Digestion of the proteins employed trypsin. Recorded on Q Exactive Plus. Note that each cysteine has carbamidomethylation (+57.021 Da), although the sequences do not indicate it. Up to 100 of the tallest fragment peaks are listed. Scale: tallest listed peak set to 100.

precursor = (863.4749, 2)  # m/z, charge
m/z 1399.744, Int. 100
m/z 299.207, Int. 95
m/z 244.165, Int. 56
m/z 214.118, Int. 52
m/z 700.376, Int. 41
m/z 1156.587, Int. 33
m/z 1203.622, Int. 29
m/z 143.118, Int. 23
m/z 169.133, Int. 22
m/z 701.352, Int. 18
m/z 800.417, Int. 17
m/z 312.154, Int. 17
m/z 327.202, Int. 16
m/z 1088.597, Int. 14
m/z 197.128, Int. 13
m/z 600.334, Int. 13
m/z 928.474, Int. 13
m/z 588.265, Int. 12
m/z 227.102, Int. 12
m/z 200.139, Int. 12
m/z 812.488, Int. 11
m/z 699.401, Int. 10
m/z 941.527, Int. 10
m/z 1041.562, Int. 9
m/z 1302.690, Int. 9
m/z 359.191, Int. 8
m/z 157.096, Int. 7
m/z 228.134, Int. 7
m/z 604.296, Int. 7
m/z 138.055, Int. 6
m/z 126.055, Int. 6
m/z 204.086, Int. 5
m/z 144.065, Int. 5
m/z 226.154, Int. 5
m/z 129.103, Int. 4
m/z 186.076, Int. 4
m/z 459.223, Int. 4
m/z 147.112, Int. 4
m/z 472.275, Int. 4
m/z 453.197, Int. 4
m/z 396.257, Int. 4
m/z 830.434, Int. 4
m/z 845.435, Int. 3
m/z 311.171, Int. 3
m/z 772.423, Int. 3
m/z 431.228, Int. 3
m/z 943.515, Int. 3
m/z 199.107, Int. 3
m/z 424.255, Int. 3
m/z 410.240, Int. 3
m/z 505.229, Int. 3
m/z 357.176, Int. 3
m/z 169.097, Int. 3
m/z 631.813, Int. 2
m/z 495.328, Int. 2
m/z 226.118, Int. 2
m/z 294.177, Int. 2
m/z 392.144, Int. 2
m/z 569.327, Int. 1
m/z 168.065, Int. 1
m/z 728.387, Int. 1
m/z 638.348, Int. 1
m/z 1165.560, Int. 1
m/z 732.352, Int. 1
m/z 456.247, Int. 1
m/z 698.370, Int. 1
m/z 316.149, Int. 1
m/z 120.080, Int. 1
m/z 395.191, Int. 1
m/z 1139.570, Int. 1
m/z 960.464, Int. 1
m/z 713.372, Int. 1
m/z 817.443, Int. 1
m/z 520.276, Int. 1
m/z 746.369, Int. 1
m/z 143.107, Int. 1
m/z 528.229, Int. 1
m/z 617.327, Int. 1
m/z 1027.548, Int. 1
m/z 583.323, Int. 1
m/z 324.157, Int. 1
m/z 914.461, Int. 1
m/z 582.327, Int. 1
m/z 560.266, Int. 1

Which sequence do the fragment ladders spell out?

With a charge of 2+, the precursor at m/z 863.4749 amounts to 1724.935 Da as a neutral molecule.

Here is the y series, read from the C-terminus and starting from water plus a proton (19.018):
y1 147.112: +128.094 = K
y2 244.165: +97.053 = P
y3 359.191: +115.026 = D
y4 472.275: +113.084 = L/I
y5 600.334: +128.059 = Q
y6 699.401: +99.067 = V
y7 812.488: +113.087 = L/I
y8 941.527: +129.039 = E
y9 1088.597: +147.070 = F
y10 1203.622: +115.025 = D
y11 1302.690: +99.068 = V
y12 1399.744: +97.054 = P
MH+ - last y ion: 326.20 = an open gap

b ladder, starting at 1.007 for a proton, read from the N-terminus:
b? 157.096: +156.089 = a mass that would fit R, or G + V
b? 214.118: +57.022 = G
b? 327.202: +113.084 = L/I
b? 424.255: +97.053 = P
b? 638.348: +214.093 = a mass that would fit D + V
b? 914.461: +276.113 = a mass that would fit E + F
b? 1027.548: +113.087 = L/I

What the steps support is [156.089 Da]GLPVDFELVQLDPK; they leave the rest open. L stands for leucine or isoleucine, which have the same mass.

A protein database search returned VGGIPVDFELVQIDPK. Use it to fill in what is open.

Gap 156.089 -> VG (156.090)
Its calculated mass is 1724.935 Da, and the precursor gives 1724.935.

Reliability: very high
Fragment ions:
immonium F: 120.08
a2: 129.10
y1: 147.11
b2: 157.10
PV-CO internal: 169.13
PV internal: 197.13
VQ-CO internal: 200.14
b3: 214.12
y2-H2O: 226.15
VQ internal: 228.13
y2: 244.17
a4: 299.21
PVD internal: 312.15
b4: 327.20
QID internal: 357.18
y3: 359.19
DFE internal: 392.14
a5: 396.26
b5: 424.26
VQID internal: 456.25
PVDF internal: 459.22
y4: 472.28
DFEL internal: 505.23
y5-H2O: 582.33
PVDFE internal: 588.27
y5: 600.33
b7: 638.35
y6: 699.40
y12^2: 700.38
PVDFEL internal: 701.35
y7: 812.49
b9: 914.46
y8: 941.53
b10: 1027.55
y9: 1088.60
y10: 1203.62
y11: 1302.69
y12: 1399.74